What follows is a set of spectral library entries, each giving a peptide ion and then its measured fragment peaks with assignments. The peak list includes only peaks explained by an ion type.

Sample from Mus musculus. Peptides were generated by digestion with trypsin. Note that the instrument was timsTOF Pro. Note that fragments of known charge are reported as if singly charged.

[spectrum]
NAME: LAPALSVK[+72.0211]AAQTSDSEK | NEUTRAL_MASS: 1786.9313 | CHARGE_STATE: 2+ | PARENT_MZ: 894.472
#m/e	RA [%]	assignment
282.178	1	b3
353.215	2	b4
438.306	1	a5
466.301	6	b5
468.282	1	PALSV internal
478.214	1	y4
535.323	1	b6-H2O
553.333	2	b6
565.242	1	y5
634.392	6	b7-H2O
652.399	3	b7
666.293	6	y6
668.397	1	PALSVK[+72.0211] internal
777.329	2	y7-NH3
794.353	2	y7
852.517	7	b8
865.390	7	y8
923.556	4	b9
936.424	9	y9
1136.542	10	y10
1235.611	4	y11
1322.639	5	y12
1435.724	2	y13
1585.805	1	y15-H2O
1603.815	63	y15
1674.849	3	y16
1787.934	100	precursor
Confidence in the match: 90%

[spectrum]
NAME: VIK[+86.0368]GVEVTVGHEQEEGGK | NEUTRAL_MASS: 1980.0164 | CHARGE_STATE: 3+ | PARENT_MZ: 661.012
#m/e	RA [%]	assignment
371.230	1	K[+86.0368]GV internal
427.290	10	b3
583.374	1	b5
647.298	1	y6
776.342	2	y7
913.405	3	y8
970.419	3	y9
1069.488	2	y10
1170.535	5	y11
1269.605	3	y12
1398.646	6	y13
1497.714	5	y14
1554.737	59	y15
1750.847	1	y16-H2O
1751.853	2	y16-NH3
1768.866	97	y16
1881.949	25	y17
1981.021	100	precursor
Confidence in the match: 90%

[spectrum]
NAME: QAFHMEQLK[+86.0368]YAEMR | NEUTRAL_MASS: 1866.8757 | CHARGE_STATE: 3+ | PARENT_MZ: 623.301
#m/e	RA [%]	assignment
306.161	7	y2
435.201	8	y3
506.240	26	y4
615.268	3	b5
669.302	100	y5
727.287	4	b6-NH3
744.314	8	b6
854.370	5	b7-H2O
865.422	3	y6-H2O
872.375	13	b7
883.436	35	y6
968.432	14	b8-NH3
985.460	34	b8
996.523	6	y7
1181.571	16	b9-H2O
1199.591	37	b9
1867.893	81	precursor
Confidence in the match: 90%

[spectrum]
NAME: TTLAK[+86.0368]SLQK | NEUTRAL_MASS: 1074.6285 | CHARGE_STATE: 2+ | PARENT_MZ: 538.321
#m/e	RA [%]	assignment
298.181	28	b3-H2O
387.222	25	b4
437.276	46	y7^2+
475.295	18	y4
529.817	76	precursor-NH3^2+
689.421	86	y5
760.457	100	y6
873.534	92	y7
1075.639	94	precursor
Confidence in the match: 90%